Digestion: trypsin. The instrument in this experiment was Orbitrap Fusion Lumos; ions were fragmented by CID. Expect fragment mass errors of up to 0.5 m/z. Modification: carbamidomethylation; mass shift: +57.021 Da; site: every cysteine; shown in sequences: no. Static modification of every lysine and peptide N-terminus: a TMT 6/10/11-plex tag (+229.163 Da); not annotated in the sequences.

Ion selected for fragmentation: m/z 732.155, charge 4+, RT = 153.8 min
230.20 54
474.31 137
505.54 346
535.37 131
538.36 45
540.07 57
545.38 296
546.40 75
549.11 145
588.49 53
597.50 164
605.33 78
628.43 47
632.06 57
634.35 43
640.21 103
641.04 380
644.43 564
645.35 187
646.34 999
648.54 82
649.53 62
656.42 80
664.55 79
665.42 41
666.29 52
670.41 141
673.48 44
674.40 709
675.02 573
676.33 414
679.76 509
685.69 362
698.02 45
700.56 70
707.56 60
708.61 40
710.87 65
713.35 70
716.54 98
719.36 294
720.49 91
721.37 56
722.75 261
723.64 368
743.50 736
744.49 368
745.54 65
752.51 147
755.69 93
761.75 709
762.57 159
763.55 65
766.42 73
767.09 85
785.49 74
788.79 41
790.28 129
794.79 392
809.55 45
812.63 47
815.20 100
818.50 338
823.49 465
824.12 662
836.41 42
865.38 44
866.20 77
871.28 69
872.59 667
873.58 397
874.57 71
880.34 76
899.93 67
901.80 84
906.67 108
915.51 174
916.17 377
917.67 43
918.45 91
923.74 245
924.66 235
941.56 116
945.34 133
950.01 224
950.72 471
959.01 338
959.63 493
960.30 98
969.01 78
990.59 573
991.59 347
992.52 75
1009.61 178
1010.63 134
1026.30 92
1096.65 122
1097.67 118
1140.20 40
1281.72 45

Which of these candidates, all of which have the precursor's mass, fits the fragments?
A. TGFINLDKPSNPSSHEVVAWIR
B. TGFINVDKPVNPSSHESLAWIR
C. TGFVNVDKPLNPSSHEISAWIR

TGFINLDKPSNPSSHEVVAWIR (A). How many b and y ions does each candidate match? 32 for A, 14 for B and 16 for C.

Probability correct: 99%
Interpreted peaks:
* 474.31 = y3
* 505.54 = y8^2
* 535.37 = b3
* 545.38 = y4
* 546.40 = y4 isotope
* 549.11 = y9^2
* 641.04 = y11^2
* 644.43 = y5
* 645.35 = y5 isotope
* 646.34 = y15^3
* 648.54 = b4
* 674.40 = b8^2
* 685.69 = b15^3
* 698.02 = y12^2
* 743.50 = y6
* 744.49 = y6 isotope
* 761.75 = b17^3
* 790.28 = y14^2
* 794.79 = b18^3
* 818.50 = b19^3
* 823.49 = b11^2
* 872.59 = y7
* 873.58 = y7 isotope
* 906.67 = b13-18^2
* 915.51 = b13^2
* 959.01 = b14^2
* 990.59 = b7
* 991.59 = b7 isotope
* 1009.61 = y8
* 1010.63 = y8 isotope
* 1026.30 = y16^2
* 1096.65 = y9